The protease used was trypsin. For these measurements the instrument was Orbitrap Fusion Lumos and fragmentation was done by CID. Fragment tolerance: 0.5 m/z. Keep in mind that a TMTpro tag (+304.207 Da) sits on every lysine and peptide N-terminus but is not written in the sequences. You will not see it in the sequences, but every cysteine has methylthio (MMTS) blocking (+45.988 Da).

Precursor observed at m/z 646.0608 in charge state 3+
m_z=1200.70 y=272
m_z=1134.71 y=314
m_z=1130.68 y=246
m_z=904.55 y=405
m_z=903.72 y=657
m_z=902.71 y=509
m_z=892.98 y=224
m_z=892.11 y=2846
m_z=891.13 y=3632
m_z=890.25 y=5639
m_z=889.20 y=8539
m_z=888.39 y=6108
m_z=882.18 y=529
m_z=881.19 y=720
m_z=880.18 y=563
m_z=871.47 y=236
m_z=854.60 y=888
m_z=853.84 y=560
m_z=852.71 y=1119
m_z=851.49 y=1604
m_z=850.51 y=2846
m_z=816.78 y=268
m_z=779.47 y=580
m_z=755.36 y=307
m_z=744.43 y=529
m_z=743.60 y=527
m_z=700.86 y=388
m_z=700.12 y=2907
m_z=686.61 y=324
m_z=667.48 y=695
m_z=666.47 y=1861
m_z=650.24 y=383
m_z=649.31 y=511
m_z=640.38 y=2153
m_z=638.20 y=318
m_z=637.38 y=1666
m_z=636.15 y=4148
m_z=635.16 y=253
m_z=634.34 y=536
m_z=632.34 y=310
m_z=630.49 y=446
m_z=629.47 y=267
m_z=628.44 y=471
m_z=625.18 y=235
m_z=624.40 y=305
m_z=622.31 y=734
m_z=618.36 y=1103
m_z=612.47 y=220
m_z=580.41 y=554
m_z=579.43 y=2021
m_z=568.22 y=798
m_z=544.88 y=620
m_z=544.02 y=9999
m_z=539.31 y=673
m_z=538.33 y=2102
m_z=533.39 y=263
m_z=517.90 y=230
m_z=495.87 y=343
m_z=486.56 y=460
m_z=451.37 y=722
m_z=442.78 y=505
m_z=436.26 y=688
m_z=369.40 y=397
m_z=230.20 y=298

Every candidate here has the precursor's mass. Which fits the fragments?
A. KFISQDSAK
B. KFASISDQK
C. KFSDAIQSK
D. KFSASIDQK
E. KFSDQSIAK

Answer: C

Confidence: 99%
Peak labels: 451.37: y1, 538.33: y2, 539.31: y2 iso1, 544.02: b4++, 579.43: b5++, 636.15: b6++, 640.38: p-H2O+++, 666.47: y3, 667.48: y3 iso1, 700.12: b7++, 743.60: b8++, 779.47: y4, 850.51: y5, 851.49: y5 iso1